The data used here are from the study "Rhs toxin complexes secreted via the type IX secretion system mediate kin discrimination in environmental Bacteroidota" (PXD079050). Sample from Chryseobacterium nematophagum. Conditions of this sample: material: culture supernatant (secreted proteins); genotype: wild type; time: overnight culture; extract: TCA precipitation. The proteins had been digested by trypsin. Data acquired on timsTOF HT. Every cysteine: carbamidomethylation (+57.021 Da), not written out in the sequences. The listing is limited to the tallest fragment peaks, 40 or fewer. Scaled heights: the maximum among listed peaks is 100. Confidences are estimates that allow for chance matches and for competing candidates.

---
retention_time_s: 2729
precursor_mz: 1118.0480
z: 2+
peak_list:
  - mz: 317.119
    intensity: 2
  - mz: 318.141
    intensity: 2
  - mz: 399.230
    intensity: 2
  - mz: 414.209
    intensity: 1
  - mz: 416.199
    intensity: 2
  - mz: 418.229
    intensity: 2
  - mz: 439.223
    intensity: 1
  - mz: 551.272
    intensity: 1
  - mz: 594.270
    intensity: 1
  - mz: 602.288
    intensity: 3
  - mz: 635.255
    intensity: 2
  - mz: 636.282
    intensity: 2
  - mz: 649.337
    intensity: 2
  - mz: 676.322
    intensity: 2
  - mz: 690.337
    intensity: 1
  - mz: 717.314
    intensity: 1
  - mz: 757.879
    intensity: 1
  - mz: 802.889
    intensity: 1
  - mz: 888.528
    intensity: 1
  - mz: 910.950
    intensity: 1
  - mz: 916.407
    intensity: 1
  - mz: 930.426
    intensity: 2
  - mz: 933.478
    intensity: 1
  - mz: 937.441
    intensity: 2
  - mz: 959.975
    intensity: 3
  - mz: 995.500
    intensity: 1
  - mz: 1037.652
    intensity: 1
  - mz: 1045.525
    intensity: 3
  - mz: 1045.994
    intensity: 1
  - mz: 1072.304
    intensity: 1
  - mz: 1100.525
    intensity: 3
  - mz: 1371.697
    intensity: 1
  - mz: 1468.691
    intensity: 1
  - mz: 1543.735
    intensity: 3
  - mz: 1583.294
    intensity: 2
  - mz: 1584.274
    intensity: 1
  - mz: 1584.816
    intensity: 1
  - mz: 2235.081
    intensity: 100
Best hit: MNAVYLGDASLGLGRDYYQ(deam)K, 0.85
PTMs: deamidation on Q19
Chemical formula: C99H151N25O32S
Precursor error: +6.1 ppm
Cleavages seen: 10 of 19
Fragment ions:
- y3, 439.223
- y4, 602.288
- y5, 717.314
- y7, 930.426
- y9, 1100.525
- y12, 1371.697
- y14, 1543.735
- y17^2+, 959.975
- y18^2+, 995.500
- b4, 416.199
- y13-18, 1468.691
- p, 2235.081